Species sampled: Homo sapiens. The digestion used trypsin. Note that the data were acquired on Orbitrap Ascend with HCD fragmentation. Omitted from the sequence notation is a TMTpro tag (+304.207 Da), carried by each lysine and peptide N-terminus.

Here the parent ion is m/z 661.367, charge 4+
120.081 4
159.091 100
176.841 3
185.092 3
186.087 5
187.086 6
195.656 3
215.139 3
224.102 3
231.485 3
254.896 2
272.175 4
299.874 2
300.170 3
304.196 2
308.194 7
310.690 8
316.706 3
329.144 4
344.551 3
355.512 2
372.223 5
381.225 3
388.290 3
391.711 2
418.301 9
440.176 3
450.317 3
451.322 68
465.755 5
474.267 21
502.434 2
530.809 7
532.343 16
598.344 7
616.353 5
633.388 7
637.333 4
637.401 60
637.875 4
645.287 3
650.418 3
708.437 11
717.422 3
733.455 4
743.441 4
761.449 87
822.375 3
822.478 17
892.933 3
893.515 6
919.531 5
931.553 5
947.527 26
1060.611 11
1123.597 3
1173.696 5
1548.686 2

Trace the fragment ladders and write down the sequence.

Precursor at m/z 661.367 and 4+, hence neutral mass 2641.439 Da.

In the y series, reading runs from the C-terminus and begins at water plus a proton (19.018):
y1 451.322: +432.304 = K(+304.21)
y2 637.401: +186.079 = W
y3 708.437: +71.036 = A
y4 822.478: +114.041 = N
y5 893.515: +71.037 = A
y7 1123.597: +230.082 = a gap that fits E + T (order open)
End of the y ladder to MH+: 1518.85 = a gap that this step does not resolve

Beginning at a proton (1.007), read the b ions from the N-terminus:
b1 418.301: +417.294 = L/I with the terminal +304.21
b2 532.343: +114.042 = N
b3 633.388: +101.045 = T
b4 761.449: +128.061 = Q
b5 947.527: +186.078 = W
b6 1060.611: +113.084 = L/I
b7 1173.696: +113.085 = L/I

Joining the ladders at b 1173.696 and y 1123.597: 346.16 = a gap that this step does not resolve

Combined: LNTQWLL{346.16}{230.082}ANAWK. These steps give only the mass of each gap. Read L as L or I.

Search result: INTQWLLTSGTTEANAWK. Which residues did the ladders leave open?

TSGT weighs 346.149, for the gap of 346.16.
TE weighs 230.090, for the gap of 230.082.
Whole peptide: calculated 2641.436 Da, measured 2641.439.

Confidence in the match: 0.99
Marked peaks:
  159.091 imm(W)
  761.449 b4
  451.322 y1
  637.401 y2
  947.527 b5
  822.478 y4
  532.343 b2
  708.437 y3
  1060.611 b6
  418.301 b1
  310.690 y2-17^2+
  633.388 b3
  893.515 y5
  1173.696 b7
  186.087 internal AN
  919.531 a5
  733.455 a4
  272.175 internal WL-28
  743.441 b4-18
  215.139 internal LT
  1123.597 y7
  300.170 internal WL